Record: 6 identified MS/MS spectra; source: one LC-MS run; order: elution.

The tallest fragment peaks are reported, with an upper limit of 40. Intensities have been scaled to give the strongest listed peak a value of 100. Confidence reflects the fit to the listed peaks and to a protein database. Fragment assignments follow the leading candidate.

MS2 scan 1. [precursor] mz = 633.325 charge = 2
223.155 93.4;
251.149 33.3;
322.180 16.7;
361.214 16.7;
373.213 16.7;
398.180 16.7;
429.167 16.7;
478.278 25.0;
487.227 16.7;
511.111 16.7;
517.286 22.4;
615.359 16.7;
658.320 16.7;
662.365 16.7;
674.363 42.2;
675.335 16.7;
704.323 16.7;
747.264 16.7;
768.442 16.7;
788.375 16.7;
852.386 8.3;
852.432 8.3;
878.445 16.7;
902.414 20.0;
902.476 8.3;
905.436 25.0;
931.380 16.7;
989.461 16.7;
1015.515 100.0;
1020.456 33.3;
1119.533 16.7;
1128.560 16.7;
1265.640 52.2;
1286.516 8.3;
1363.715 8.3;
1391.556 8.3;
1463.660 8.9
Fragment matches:
1015.515 → y9
223.155 → a2
1265.640 → prec
251.149 → b2
1020.456 → b9
478.278 → b4
905.436 → b8
902.414 → y8
361.214 → y3
788.375 → y7
1119.533 → b10
1128.560 → y10
Proposed peptide: HILNNPTDDVK
Estimated probability: 99%
Calculated monoisotopic mass: 1264.6412 Da | Share of listed intensity explained: 53%

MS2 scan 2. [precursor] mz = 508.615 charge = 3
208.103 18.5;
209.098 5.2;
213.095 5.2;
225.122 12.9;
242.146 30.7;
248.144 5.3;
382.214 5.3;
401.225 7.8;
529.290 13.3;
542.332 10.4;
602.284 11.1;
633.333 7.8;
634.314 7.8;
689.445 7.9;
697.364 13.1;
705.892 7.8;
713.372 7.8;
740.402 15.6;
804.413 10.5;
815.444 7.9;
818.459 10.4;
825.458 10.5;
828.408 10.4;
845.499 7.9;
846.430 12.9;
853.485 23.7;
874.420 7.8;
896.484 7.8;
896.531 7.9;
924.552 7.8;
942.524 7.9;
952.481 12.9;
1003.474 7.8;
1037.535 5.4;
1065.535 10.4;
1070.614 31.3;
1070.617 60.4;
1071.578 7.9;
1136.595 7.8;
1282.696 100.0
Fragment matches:
1282.696 → y12
1070.614 → y10
242.146 → b2
529.290 → PQRF internal
697.364 → y13-NH3 2+
225.122 → b2-NH3
542.332 → y6
845.499 → y8
705.892 → y13 2+
633.333 → y12-NH3 2+
1136.595 → b10
Proposed peptide: LQPDPQRFPGGIAK
Estimated probability: 90%
Calculated monoisotopic mass: 1522.8256 Da | Share of listed intensity explained: 43%

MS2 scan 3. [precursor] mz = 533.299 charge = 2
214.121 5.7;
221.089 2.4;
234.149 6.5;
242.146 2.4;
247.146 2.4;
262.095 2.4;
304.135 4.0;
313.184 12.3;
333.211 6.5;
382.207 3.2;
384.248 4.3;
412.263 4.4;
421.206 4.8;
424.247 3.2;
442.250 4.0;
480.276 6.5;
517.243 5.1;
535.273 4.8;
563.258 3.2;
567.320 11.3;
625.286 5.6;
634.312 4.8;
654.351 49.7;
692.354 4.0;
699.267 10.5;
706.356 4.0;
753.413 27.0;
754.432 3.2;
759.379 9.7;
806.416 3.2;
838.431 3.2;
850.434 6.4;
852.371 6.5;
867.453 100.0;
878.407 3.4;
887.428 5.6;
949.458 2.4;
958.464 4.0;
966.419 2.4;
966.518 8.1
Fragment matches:
867.453 → y8
654.351 → y6
753.413 → y7
313.184 → b3
567.320 → y5
966.518 → y9
480.276 → y4
234.149 → y2
333.211 → y3
850.434 → y8-NH3
421.206 → VSSF internal
412.263 → b4
247.146 → FV internal
Proposed peptide: VVNVSSFVSK
Estimated probability: 99%
Calculated monoisotopic mass: 1064.5866 Da | Share of listed intensity explained: 68%

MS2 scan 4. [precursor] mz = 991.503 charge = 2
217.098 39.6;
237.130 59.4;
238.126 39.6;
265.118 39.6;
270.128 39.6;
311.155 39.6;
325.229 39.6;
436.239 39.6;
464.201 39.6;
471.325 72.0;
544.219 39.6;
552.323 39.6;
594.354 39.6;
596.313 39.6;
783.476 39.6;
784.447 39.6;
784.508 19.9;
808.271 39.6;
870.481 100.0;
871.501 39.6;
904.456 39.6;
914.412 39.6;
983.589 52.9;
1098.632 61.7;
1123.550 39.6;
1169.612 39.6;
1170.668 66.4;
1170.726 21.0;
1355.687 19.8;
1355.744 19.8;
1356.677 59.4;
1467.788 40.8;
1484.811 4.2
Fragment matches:
471.325 → y4
1098.632 → y11
983.589 → y10
265.118 → b2
783.476 → y8
1355.744 → y13
Proposed peptide: TYFSQWADLSPGSAPVKK
Estimated probability: 90%
Calculated monoisotopic mass: 1980.9945 Da | Share of listed intensity explained: 21% | Protein: Globin domain-containing protein (GSONMT00052299001, A0A060XRV6)

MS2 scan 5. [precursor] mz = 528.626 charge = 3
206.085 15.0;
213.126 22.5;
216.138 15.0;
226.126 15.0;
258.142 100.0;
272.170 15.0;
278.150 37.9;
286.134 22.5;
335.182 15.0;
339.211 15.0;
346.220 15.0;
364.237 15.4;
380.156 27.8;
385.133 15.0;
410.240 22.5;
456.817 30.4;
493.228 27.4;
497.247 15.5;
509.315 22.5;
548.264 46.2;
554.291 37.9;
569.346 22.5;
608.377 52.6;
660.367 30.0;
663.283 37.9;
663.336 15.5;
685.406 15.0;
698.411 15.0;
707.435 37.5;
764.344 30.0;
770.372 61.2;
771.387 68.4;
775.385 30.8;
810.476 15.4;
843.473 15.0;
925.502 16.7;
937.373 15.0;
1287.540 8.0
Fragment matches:
608.377 → b6
548.264 → y6
663.283 → y7
707.435 → b7
764.344 → y8
410.240 → PQIA internal
509.315 → b5
Proposed peptide: VPQIAVVLTDGASADK
Estimated probability: 90%
Calculated monoisotopic mass: 1582.8566 Da | Share of listed intensity explained: 24%

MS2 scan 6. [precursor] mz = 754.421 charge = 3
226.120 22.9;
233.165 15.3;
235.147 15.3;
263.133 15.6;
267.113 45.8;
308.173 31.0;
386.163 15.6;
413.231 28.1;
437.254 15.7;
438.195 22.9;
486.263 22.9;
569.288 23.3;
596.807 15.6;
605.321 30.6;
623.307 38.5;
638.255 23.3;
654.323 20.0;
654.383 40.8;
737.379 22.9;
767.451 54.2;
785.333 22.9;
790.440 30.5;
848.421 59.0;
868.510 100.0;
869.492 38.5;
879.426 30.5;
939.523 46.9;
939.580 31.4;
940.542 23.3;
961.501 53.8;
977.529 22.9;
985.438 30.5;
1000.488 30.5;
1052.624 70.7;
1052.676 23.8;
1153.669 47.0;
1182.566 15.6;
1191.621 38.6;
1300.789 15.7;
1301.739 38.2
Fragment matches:
868.510 → y8
1052.624 → y10
848.421 → b8
767.451 → y7
961.501 → b9
1153.669 → y11
939.523 → y9
1191.621 → b11-H2O
623.307 → b6
308.173 → b3
605.321 → b11 2+
226.120 → PQ internal
977.529 → y18 2+
596.807 → b11-NH3 2+
Proposed peptide: AVHEVSPQLFTIATLTGHAIR
Estimated probability: 90%
Calculated monoisotopic mass: 2260.2328 Da | Share of listed intensity explained: 49%

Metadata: The sample is from Oncorhynchus mykiss. The peptides come from proteins digested with trypsin. The data come from TripleTOF 5600.